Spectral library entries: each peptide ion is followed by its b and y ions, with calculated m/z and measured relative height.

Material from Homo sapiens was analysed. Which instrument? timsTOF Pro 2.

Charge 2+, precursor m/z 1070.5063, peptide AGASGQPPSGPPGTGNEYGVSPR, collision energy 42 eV
1) 272.172 (0.14) <y2>
2) 359.204 (0.31) <y3>
3) 472.215 (1.00) <b6>
4) 515.294 (0.26) <y5>
5) 569.268 (0.42) <b7>
6) 666.321 (0.46) <b8>
7) 807.400 (0.14) <y7>
8) 1061.501 (0.16) <b13>
9) 1474.692 (0.28) <y15>
10) 1668.798 (0.43) <y17>

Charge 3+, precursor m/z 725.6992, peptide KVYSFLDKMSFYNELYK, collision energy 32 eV
1) 310.176 (0.18) <y2>
2) 391.234 (0.82) <b3>
3) 552.303 (0.38) <y4>
4) 556.794 (0.72) <b9²⁺>
5) 661.826 (0.98) <y10²⁺>
6) 666.346 (0.74) <y5>
7) 738.419 (0.44) <b6>
8) 829.409 (0.57) <y6>
9) 892.932 (0.16) <y14²⁺>
10) 974.464 (0.61) <y15²⁺>
11) 976.477 (0.21) <y7>
12) 981.540 (0.61) <b8>
13) 1023.998 (0.85) <y16²⁺>
14) 1063.510 (0.46) <y8>
15) 1194.550 (1.00) <y9>

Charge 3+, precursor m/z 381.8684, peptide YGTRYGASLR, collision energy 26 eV
1) 288.203 (0.13) <y2>
2) 321.156 (0.52) <b5²⁺>
3) 375.235 (0.23) <y3>
4) 446.272 (0.51) <y4>
5) 462.257 (0.37) <y8²⁺>
6) 478.241 (0.26) <b4>
7) 490.767 (0.86) <y9²⁺>
8) 503.294 (1.00) <y5>
9) 666.357 (0.78) <y6>

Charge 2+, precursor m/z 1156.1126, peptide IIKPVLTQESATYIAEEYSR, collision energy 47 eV
1) 262.151 (0.58) <y2>
2) 355.270 (0.50) <b3>
3) 551.392 (0.26) <b5>
4) 683.299 (0.70) <y5>
5) 754.337 (0.40) <y6>
6) 1030.484 (0.66) <y8>
7) 1131.532 (0.40) <y9>
8) 1281.741 (0.20) <b12>
9) 1418.643 (1.00) <y12>

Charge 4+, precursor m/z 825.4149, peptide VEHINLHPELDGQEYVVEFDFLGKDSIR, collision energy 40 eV
1) 375.235 (0.38) <y3>
2) 422.227 (1.00) <b7²⁺>
3) 525.783 (0.89) <y9²⁺>
4) 591.817 (0.46) <b10²⁺>
5) 649.330 (0.62) <b11²⁺>
6) 663.838 (0.21) <y11²⁺>
7) 675.378 (0.56) <y6>
8) 677.841 (0.35) <b12²⁺>
9) 706.388 (0.97) <b6>
10) 713.372 (0.40) <y12²⁺>
11) 741.870 (0.79) <b13²⁺>
12) 788.462 (0.16) <y7>
13) 806.392 (0.16) <b14²⁺>
14) 843.447 (0.36) <b7>
15) 1197.626 (0.17) <y10>
16) 1425.737 (0.16) <y12>
17) 1482.734 (0.17) <b13>
18) 1524.806 (0.16) <y13>

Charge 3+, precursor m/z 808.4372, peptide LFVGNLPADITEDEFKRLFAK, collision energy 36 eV
1) 261.160 (0.63) <b2>
2) 360.228 (0.22) <b3>
3) 365.218 (0.28) <y3>
4) 417.250 (0.29) <b4>
5) 478.302 (0.30) <y4>
6) 519.808 (0.14) <y8²⁺>
7) 531.293 (0.19) <b5>
8) 634.404 (0.05) <y5>
9) 641.843 (0.14) <y10²⁺>
10) 644.377 (0.25) <b6>
11) 748.909 (0.35) <y12²⁺>
12) 762.498 (0.19) <y6>
13) 806.422 (0.27) <y13²⁺>
14) 841.941 (0.10) <y14²⁺>
15) 890.467 (1.00) <y15²⁺>
16) 909.567 (0.32) <y7>
17) 947.009 (0.35) <y16²⁺>
18) 1004.031 (0.29) <y17²⁺>
19) 1032.542 (0.76) <y18²⁺>
20) 1038.609 (0.05) <y8>
21) 1082.076 (0.84) <y19²⁺>
22) 1155.610 (0.27) <y20²⁺>
23) 1282.679 (0.06) <y10>
24) 1383.727 (0.22) <y11>
25) 1611.838 (0.11) <y13>

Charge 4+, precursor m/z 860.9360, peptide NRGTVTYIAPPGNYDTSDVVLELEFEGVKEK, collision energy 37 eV
1) 418.729 (0.68) <y7²⁺>
2) 539.793 (0.60) <y9²⁺>
3) 560.340 (0.53) <y5>
4) 792.400 (0.33) <b7>
5) 905.484 (0.14) <b8>
6) 976.521 (0.14) <b9>
7) 1078.578 (0.26) <y9>
8) 1207.620 (0.94) <y10>
9) 1233.108 (1.00) <y22²⁺>
10) 1268.626 (0.55) <y23²⁺>